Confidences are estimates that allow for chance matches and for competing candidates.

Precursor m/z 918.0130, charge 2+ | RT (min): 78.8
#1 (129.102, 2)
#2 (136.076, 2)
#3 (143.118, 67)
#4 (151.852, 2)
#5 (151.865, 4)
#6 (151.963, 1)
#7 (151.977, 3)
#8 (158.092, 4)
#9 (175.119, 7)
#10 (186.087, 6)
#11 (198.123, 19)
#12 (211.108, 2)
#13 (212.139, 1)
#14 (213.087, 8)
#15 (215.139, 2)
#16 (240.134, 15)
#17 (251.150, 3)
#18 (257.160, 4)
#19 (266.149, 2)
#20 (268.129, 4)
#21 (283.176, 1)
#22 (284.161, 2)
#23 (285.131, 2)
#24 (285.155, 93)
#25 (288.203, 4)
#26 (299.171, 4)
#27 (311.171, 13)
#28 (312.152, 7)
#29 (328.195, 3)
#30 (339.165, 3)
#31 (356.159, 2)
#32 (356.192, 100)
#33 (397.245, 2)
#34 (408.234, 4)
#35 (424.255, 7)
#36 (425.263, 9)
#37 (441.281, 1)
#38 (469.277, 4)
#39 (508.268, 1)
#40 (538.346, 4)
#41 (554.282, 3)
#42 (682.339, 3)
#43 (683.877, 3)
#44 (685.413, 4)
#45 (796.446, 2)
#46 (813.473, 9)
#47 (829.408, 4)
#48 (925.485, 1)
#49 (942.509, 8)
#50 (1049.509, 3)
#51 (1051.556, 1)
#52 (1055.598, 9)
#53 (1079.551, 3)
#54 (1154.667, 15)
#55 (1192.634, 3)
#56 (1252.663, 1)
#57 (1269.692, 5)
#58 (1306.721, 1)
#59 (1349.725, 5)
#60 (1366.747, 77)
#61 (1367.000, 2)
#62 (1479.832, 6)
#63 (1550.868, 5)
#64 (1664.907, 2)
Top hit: [+57.0215]-LNALPDVLEQFIHLR
Certainty: moderate
Ion assignments: 143.118 (a1), 158.092 (y1-NH3), 175.119 (y1), 186.087 (internal NA), 213.087 (internal PD), 251.150 (internal IH), 257.160 (a2), 268.129 (b2-NH3), 285.155 (b2), 288.203 (y2), 299.171 (internal NAL), 328.195 (a3), 339.165 (b3-NH3), 356.192 (b3), 408.234 (y3-NH3), 425.263 (y3), 441.281 (a4), 469.277 (b4), 538.346 (y4), 554.282 (internal PDVLE), 682.339 (internal PDVLEQ), 683.877 (y11(2+)), 685.413 (y5), 796.446 (y6-NH3), 813.473 (y6), 925.485 (y7-NH3), 942.509 (y7), 1055.598 (y8), 1154.667 (y9), 1252.663 (y10-NH3), 1269.692 (y10), 1349.725 (y11-NH3), 1366.747 (y11), 1479.832 (y12), 1550.868 (y13), 1664.907 (y14)

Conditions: This sample is of Escherichia coli origin. Enzymatic digestion was performed using trypsin. Setup: Q Exactive, HCD.